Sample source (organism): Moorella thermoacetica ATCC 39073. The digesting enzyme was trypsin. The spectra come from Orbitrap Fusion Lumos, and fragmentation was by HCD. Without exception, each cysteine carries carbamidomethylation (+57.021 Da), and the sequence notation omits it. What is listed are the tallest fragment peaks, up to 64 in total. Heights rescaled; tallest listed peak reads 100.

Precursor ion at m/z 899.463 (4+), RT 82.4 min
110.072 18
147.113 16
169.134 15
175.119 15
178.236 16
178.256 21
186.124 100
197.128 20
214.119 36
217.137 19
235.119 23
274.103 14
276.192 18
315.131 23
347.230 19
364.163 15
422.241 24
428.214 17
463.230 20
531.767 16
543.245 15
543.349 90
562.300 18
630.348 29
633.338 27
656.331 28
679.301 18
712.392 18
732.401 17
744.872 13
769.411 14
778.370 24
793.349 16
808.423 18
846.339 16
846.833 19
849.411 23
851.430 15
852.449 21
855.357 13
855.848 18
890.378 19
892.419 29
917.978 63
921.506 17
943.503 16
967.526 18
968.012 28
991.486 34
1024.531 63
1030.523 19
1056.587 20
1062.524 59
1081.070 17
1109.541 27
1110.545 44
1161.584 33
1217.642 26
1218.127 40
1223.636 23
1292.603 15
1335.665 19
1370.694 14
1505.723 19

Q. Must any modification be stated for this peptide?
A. No.

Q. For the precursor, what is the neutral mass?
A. 3593.823 Da = 4 × (m/z − 1.00728).

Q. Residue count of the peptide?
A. 33 residues in total.

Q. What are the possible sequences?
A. NVTDPHEVVAVGDTINVMVLRPENEEGHPVLSK
Conf.: very high, 99%
Next best: -

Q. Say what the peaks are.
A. 186.124 a2; 543.349 y5; 917.978 y16^2; 1024.531 y18^2; 1062.524 b10; 214.119 b2; 991.486 b9; 1161.584 b11; 892.419 b8; 633.338 int PHEVVA; 1109.541 y10; 1217.642 y22^2; 235.119 int PH; 852.449 y15^2; 463.230 int PHEV; 197.128 int PV; 1335.665 y12; 347.230 y3; 562.300 int PHEVV; 110.072 imm(H); 967.526 y17^2; 1081.070 y19^2; 147.113 y1; 531.767 b10^2; 793.349 b7; 364.163 int PHE; 169.134 int PV-28; 274.103 int GDT

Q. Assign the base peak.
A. m/z 186.124 is assigned as a2, that is, the first 2 residues (NV), charge 1+, minus CO.

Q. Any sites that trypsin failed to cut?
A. Count: 0.